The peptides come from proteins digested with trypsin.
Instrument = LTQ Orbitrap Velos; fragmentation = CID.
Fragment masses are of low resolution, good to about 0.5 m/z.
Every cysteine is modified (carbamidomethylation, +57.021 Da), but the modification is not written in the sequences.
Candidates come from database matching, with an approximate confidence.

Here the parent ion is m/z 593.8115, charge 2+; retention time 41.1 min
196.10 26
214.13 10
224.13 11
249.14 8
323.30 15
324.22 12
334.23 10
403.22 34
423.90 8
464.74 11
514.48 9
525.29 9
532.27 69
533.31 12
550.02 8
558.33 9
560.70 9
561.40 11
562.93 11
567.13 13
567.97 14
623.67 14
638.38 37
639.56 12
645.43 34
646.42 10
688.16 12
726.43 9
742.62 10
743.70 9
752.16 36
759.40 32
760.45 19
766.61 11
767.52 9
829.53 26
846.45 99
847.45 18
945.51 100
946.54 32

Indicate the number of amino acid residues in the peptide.
10 residues in total.

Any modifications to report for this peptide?
No modifications to list.

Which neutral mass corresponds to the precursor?
(m/z − 1.00728) × 2 = 1185.608 Da.

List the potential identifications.
QIVSNLENNR
ID confidence: secure

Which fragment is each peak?
214.13 a2+; 224.13 b2-H2O+; 323.30 b3-H2O+ or y5++; 403.22 y3+; 423.90 y7++; 525.29 b5-NH3+; 532.27 y4+; 533.31 y4+ 13C; 638.38 b6-NH3+; 639.56 b6-NH3+ 13C; 645.43 y5+; 646.42 y5+ 13C; 759.40 y6+; 760.45 y6+ 13C; 846.45 y7+; 847.45 y7+ 13C; 945.51 y8+; 946.54 y8+ 13C

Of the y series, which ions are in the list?
y3, y4, y5, y6, y7 and y8.

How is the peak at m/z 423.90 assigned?
The peak at m/z 423.90 comes from y7++, that is, the last 7 residues (SNLENNR), charge 2+.